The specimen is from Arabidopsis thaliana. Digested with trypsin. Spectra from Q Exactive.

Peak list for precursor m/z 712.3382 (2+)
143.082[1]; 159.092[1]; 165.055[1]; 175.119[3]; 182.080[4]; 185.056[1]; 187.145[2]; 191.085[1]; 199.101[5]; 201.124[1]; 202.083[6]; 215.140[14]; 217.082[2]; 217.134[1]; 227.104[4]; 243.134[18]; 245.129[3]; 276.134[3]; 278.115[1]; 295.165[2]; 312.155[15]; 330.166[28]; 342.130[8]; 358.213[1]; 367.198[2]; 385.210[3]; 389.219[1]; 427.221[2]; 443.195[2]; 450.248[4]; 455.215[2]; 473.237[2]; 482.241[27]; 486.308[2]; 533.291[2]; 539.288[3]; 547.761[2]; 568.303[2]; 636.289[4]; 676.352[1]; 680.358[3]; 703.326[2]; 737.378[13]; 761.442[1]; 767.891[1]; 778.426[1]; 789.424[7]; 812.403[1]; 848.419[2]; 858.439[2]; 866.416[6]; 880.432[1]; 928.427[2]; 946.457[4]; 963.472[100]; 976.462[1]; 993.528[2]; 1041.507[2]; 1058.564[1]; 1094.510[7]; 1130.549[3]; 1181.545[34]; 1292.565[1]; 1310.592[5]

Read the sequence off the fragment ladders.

With a charge of 2+, the precursor at m/z 712.3382 amounts to 1422.662 Da as a neutral molecule.

In the y series, reading runs from the C-terminus and begins at water plus a proton (19.018):
y1 175.119: +156.101 = R
y? 533.291: +358.172 = an open gap
y? 680.358: +147.067 = F
y? 737.378: +57.020 = G
y? 866.416: +129.038 = E
y? 963.472: +97.056 = P
y? 1094.510: +131.038 = M
y? 1181.545: +87.035 = S
y? 1310.592: +129.047 = E
Between the last y ion and the whole peptide (MH+): 113.08 = L/I

b series, N-terminal end first, starting from the mass of a proton (1.007):
b2 243.134: +242.127 = perhaps E + L/I, or K + N (order unknown)
b3 330.166: +87.032 = S

These steps get as far as LESMPEGF[gap 358.172]R, leaving the gaps open. Mass does not tell L from I, so L stands for either.

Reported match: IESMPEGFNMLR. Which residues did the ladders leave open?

358.172: NML, 358.167 by calculation
Its calculated mass is 1422.664 Da, and the precursor gives 1422.662.

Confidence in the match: firm, 99%
Assigned peaks: 175.119 y1 | 215.140 a2 | 217.082 int(ES) | 227.104 int(PE) | 243.134 b2 | 312.155 b3-18 | 330.166 b3 | 443.195 b4-18 | 473.237 y8-18^2 | 482.241 y8^2 | 533.291 y4 | 547.761 y9^2 | 680.358 y5 | 737.378 y6 | 866.416 y7 | 963.472 y8 | 1094.510 y9 | 1181.545 y10 | 1310.592 y11